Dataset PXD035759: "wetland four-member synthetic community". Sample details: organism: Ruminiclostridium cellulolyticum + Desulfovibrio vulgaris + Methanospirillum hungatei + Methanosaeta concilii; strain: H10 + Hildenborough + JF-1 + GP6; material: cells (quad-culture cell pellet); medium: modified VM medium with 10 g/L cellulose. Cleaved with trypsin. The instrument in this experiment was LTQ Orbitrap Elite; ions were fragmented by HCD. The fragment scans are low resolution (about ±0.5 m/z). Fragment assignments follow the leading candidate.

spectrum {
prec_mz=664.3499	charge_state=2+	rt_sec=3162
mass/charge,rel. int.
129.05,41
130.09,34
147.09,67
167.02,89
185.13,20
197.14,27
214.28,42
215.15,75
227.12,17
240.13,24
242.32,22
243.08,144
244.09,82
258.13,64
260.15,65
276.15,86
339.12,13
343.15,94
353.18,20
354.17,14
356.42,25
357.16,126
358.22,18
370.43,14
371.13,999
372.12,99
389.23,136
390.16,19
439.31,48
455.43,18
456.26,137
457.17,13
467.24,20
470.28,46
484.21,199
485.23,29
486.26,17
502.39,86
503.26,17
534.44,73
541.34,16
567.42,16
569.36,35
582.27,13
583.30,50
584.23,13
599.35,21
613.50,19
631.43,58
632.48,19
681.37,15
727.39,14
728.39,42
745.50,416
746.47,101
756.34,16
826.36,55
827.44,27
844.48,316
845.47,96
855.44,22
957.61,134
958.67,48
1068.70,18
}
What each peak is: {"y1-18": 129.05, "y1": 147.09, "a2": 215.15, "b2": 243.08, "y2-18": 258.13, "y2": 276.15, "a3": 343.15, "b3": 371.13, "b3 13C": 372.12, "y3": 389.23, "y3 13C": 390.16, "a4": 456.26, "b4": 484.21, "y4": 502.39, "y4 13C": 503.26, "y9-18^2": 534.44, "b5": 583.30, "b5 13C": 584.23, "y5": 631.43, "y5 13C": 632.48, "y6-17": 728.39, "y6": 745.50, "y6 13C": 746.47, "b7": 826.36, "y7": 844.48, "y7 13C": 845.47, "y8": 957.61, "y8 13C": 958.67}
Proposed sequence: (pyro)-QMQLVNELLEK (0.99)
PTMs: cyclisation to pyroglutamate on the N-terminus
Formula: C58H98N14O19S
Calculated monoisotopic mass: 1326.6853 Da
Matched intensity: 77%
Bonds covered: 9 of 10
Protein's organism: Ruminiclostridium cellulolyticum
Measured neutral mass: 1326.685 Da
Stretches of unproven order: Q1-M2